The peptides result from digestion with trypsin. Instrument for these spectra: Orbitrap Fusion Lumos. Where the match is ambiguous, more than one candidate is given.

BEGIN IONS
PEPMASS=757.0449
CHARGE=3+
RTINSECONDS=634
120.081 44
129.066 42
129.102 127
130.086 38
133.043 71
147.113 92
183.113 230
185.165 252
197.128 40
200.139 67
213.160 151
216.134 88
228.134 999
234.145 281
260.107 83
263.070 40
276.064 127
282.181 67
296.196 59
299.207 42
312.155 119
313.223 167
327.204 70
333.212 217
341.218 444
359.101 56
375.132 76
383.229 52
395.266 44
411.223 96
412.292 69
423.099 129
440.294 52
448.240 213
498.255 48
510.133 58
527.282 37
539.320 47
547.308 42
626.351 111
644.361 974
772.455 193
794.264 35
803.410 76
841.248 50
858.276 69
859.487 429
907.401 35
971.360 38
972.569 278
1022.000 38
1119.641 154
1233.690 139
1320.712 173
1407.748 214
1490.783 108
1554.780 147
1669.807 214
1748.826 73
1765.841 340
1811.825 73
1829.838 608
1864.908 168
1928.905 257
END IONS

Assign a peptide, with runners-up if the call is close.
GAVLVC(cam)DM(ox)SSNFLSKPVDVSK (prob. 99%)

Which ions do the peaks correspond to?
120.081: imm F, 129.066: b2, 129.102: y1-H2O, 130.086: y1-NH3, 133.043: imm C(cam), 147.113: y1, 185.165: int(VL-CO), 197.128: int(PV), 200.139: a3, 213.160: int(VL), 216.134: y2-H2O, 228.134: b3, 234.145: y2, 260.107: int(VC(cam)), 263.070: int(DM(ox)), 276.064: int(C(cam)D), 312.155: int(PVD), 313.223: a4, 333.212: y3, 341.218: b4, 375.132: int(VC(cam)D), 411.223: int(PVDV), 423.099: int(C(cam)DM(ox)), 448.240: y4, 498.255: int(PVDVS), 510.133: int(C(cam)DM(ox)S), 547.308: y5, 626.351: y6-H2O, 644.361: y6, 772.455: y7, 859.487: y8, 972.569: y9, 1119.641: y10, 1233.690: y11, 1320.712: y12, 1407.748: y13, 1490.783: y14-CH4SO, 1554.780: y14, 1669.807: y15, 1765.841: y16-CH4SO, 1811.825: y16-H2O, 1829.838: y16, 1864.908: y17-CH4SO, 1928.905: y17

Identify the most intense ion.
m/z 228.134 corresponds to b3, i.e. the first 3 residues (GAV), charge 1+.

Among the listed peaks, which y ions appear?
y1, y2, y3, y4, y5, y6, y7, y8, y9, y10, y11, y12, y13, y14, y15, y16 and y17.

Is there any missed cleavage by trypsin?
No missed cleavages.

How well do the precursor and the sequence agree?
-0.1 ppm, based on a calculated m/z of 757.0449.